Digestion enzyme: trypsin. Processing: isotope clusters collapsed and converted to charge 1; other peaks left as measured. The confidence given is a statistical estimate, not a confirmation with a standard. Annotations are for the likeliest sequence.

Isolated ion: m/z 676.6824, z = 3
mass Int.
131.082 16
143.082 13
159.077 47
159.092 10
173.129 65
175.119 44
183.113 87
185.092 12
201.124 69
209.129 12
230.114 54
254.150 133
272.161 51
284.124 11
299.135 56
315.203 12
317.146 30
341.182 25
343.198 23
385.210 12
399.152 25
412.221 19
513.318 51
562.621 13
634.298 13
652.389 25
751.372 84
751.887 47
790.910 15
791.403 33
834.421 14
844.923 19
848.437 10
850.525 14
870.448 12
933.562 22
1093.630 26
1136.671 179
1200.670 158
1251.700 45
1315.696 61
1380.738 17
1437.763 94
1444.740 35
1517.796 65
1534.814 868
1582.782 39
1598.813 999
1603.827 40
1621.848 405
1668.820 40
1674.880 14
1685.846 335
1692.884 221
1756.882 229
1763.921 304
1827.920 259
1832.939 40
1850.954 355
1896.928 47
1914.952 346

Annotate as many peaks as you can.
SA-CO internal at 131.082, AA internal at 143.082, SA internal at 159.077, W immonium at 159.092, a2+ at 173.129, y1+ at 175.119, b2-H2O+ at 183.113, SP internal at 185.092, b2+ at 201.124, SAA internal at 230.114, b3-H2O+ at 254.150, b3+ at 272.161, PGE internal at 284.124, a4+ at 315.203, SAAS internal at 317.146, b4+ at 343.198, PGED internal at 399.152, b5-H2O+ at 412.221, y4+ at 513.318, y5-NH3+ at 652.389, y13-H2O++ at 790.910, y13-NH3++ at 791.403, y14-H2O++ at 834.421, y7-NH3+ at 850.525, y9-CH4SO+ at 1136.671, y9+ at 1200.670, y10-CH4SO+ at 1251.700, y10+ at 1315.696, y11-CH4SO+ at 1380.738, y12-CH4SO+ at 1437.763, y11+ at 1444.740, y13-CH4SO+ at 1534.814, y13+ at 1598.813, y14-CH4SO+ at 1621.848, y14-NH3+ at 1668.820, y14+ at 1685.846, y15-CH4SO+ at 1692.884, y15+ at 1756.882, y16-CH4SO+ at 1763.921, y16+ at 1827.920, y17-CH4SO+ at 1850.954, y17-H2O+ at 1896.928, y17+ at 1914.952

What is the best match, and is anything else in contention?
{"ISAASPGEDWM(+15.99)VVRPLQR": 0.99}

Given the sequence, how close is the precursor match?
The error is -0.2 ppm relative to the theoretical m/z of 676.6826.

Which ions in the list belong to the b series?
b2, b3 and b4.

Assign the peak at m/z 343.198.
The peak at m/z 343.198 belongs to b4+, i.e. the first 4 residues (ISAA), charge 1+.

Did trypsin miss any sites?
It has none.